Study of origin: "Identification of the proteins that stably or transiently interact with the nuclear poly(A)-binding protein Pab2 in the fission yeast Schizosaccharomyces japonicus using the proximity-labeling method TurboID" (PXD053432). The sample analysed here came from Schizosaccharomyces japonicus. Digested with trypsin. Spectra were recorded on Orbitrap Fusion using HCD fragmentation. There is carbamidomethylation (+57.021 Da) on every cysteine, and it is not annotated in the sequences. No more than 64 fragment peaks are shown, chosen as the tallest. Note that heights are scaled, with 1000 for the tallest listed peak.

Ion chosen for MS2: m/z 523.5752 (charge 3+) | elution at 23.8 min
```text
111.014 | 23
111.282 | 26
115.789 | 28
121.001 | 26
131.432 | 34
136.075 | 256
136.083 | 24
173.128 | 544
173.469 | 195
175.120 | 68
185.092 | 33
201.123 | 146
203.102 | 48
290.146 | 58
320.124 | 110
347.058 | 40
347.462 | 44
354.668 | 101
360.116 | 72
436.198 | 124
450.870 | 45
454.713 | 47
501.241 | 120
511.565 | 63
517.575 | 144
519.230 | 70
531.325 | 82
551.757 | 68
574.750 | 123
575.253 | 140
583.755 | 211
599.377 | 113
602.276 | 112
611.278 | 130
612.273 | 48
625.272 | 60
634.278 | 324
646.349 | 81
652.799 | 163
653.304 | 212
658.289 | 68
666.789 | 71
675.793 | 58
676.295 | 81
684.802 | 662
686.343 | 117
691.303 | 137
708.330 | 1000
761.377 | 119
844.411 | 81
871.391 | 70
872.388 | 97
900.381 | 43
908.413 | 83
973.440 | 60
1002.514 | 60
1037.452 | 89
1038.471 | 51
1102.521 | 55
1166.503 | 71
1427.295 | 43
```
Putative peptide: SLTTEEM(ox)DDLKDR
Confidence: near certain, 99%
Next best: -
Modified residues: oxidation on M7 | Formula: C62H105N17O28S | Mass error: +0.1 ppm | Share of listed intensity explained: 53% | Bond coverage: 10 of 12 | Protein match: Mismatch-binding protein cmb1 (SJAG_02557, B6K0K1) | Location: 93-105 | Measured neutral mass: 1567.704 Da
Marked peaks:
175.120: y1
290.146: y2
531.325: y4
646.349: y5
761.377: y6
908.413: y7
454.713: y7++
1037.452: y8
519.230: y8++
1166.503: y9
583.755: y9++
634.278: y10++
684.802: y11++
201.123: b2
844.411: y7-CH4SO
551.757: y9-CH4SO++
574.750: y9-H2O++
602.276: y10-CH4SO++
625.272: y10-H2O++
652.799: y11-CH4SO++
675.793: y11-H2O++
676.295: y11-NH3++
173.128: a2
517.575: parent-H2O+++
185.092: internal TT-H2O
203.102: internal TT
575.253: y9-H2O++ isotope
653.304: y11-CH4SO++ isotope